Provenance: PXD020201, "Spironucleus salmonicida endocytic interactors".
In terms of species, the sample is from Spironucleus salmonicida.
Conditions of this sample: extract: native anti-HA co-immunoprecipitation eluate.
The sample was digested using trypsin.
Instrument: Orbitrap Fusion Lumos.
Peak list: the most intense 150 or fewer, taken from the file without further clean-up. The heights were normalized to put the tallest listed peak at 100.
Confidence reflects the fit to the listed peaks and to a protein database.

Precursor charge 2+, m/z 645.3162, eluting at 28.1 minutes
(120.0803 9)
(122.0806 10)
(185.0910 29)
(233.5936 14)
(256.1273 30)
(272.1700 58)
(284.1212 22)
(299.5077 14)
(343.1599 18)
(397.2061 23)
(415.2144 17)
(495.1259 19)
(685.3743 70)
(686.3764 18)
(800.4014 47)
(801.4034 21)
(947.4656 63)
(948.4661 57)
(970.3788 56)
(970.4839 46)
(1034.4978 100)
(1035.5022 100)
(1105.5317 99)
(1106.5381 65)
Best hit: SPASFDQWVPR [0.99]
Intensity explained: 78%; Bonds covered: 6 of 10; Measured neutral mass: 1288.618 Da; Residues whose order the peaks leave open: S1-P2, Q7-V9, P10-R11
Matched peaks: 272.17 [y2], 685.37 [y5], 800.40 [y6], 947.47 [y7], 1034.50 [y8], 1105.53 [y9], 185.09 [b2], 256.13 [b3], 343.16 [b4], 120.08 [F immonium], 686.38 [y5 13C], 801.40 [y6 13C], 948.47 [y7 13C], 1035.50 [y8 13C], 1106.54 [y9 13C]